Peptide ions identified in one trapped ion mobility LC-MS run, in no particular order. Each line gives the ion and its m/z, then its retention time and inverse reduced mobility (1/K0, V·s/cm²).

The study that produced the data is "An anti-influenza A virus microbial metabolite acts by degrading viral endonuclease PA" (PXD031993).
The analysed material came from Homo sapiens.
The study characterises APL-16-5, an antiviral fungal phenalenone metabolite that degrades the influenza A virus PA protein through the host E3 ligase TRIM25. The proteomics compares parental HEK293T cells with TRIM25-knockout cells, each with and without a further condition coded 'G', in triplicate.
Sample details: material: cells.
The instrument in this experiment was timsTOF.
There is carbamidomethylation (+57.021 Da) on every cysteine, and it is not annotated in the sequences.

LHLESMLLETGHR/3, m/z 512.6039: 43.0 min, 1/K0 0.837
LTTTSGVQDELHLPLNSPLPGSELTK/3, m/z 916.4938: 68.0 min, 1/K0 1.031
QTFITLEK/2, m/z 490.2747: 37.8 min, 1/K0 0.847
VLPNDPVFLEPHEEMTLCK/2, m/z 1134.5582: 59.0 min, 1/K0 1.272
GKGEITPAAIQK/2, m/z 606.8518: 13.9 min, 1/K0 0.929
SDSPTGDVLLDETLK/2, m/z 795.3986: 54.0 min, 1/K0 1.037
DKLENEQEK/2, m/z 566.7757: 6.7 min, 1/K0 0.917
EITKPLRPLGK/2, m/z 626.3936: 15.5 min, 1/K0 0.960
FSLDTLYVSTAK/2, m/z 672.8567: 60.6 min, 1/K0 1.011
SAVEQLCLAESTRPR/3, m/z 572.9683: 31.6 min, 1/K0 0.863
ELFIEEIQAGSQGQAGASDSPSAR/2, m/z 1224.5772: 56.9 min, 1/K0 1.312
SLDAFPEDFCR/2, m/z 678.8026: 51.4 min, 1/K0 0.980
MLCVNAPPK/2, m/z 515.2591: 24.1 min, 1/K0 0.837
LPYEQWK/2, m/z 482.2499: 32.3 min, 1/K0 0.837
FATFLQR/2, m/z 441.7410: 39.6 min, 1/K0 0.782
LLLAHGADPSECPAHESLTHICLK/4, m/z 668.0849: 41.5 min, 1/K0 0.969
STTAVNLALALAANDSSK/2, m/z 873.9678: 66.4 min, 1/K0 1.131
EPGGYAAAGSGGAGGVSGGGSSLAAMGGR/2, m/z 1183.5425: 35.6 min, 1/K0 1.244
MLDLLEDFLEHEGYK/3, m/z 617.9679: 85.5 min, 1/K0 0.866
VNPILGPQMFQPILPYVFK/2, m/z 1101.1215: 89.7 min, 1/K0 1.272
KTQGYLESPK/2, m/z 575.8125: 9.7 min, 1/K0 0.933
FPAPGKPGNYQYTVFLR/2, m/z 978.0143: 55.3 min, 1/K0 1.179
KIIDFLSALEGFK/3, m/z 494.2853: 83.4 min, 1/K0 0.825
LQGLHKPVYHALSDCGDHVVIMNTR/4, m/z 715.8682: 32.6 min, 1/K0 0.929
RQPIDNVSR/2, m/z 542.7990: 7.9 min, 1/K0 0.877
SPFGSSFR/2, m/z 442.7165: 27.5 min, 1/K0 0.801
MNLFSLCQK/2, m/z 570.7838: 54.3 min, 1/K0 0.900
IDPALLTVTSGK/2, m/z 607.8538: 47.4 min, 1/K0 0.932
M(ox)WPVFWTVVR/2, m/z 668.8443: 80.4 min, 1/K0 0.944
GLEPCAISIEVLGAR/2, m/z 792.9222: 69.2 min, 1/K0 1.047
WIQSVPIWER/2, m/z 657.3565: 63.6 min, 1/K0 1.009
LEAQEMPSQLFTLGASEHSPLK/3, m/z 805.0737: 65.7 min, 1/K0 1.049
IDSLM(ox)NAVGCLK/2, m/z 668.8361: 47.3 min, 1/K0 0.975
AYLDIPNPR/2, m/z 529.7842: 40.6 min, 1/K0 0.885
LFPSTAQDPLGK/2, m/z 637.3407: 42.6 min, 1/K0 0.950
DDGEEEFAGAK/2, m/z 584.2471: 16.4 min, 1/K0 0.902
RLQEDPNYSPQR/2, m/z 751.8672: 10.6 min, 1/K0 1.022
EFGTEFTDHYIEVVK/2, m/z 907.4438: 56.3 min, 1/K0 1.184
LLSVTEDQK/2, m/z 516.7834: 20.3 min, 1/K0 0.877
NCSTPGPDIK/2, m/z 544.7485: 12.6 min, 1/K0 0.867
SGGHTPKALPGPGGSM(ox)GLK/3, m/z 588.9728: 58.5 min, 1/K0 0.886
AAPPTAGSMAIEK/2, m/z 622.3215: 22.9 min, 1/K0 0.922
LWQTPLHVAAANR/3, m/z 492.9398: 39.2 min, 1/K0 0.778
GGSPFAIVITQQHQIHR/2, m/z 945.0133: 43.2 min, 1/K0 1.208
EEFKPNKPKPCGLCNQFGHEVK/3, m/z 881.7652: 19.7 min, 1/K0 0.967
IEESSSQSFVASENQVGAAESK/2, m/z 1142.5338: 30.4 min, 1/K0 1.254
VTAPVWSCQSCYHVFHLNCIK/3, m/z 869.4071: 53.4 min, 1/K0 1.040
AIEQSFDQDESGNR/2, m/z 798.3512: 18.9 min, 1/K0 1.016
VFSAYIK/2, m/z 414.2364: 31.4 min, 1/K0 0.777
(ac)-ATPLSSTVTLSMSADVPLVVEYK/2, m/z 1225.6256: 74.8 min, 1/K0 1.346
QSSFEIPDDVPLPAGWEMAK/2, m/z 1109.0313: 80.0 min, 1/K0 1.239
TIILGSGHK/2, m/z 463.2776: 13.5 min, 1/K0 0.850
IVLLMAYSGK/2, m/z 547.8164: 56.4 min, 1/K0 0.899
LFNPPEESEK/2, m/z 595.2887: 24.0 min, 1/K0 0.909
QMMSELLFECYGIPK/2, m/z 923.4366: 77.6 min, 1/K0 1.139
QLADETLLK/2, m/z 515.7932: 34.7 min, 1/K0 0.875
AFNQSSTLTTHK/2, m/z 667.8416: 11.2 min, 1/K0 0.973
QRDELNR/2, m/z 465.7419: 6.9 min, 1/K0 0.812
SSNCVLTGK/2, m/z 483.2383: 10.5 min, 1/K0 0.817
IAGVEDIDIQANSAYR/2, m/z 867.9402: 47.8 min, 1/K0 1.093
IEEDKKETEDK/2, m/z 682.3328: 6.2 min, 1/K0 0.960
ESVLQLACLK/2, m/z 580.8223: 56.0 min, 1/K0 0.914
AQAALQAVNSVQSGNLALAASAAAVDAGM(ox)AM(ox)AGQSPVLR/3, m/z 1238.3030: 84.9 min, 1/K0 1.260
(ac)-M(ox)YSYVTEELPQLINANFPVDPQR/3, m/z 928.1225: 75.4 min, 1/K0 1.000
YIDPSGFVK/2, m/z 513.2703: 41.7 min, 1/K0 0.843
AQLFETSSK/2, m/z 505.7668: 20.9 min, 1/K0 0.858
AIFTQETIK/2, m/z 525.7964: 32.4 min, 1/K0 0.863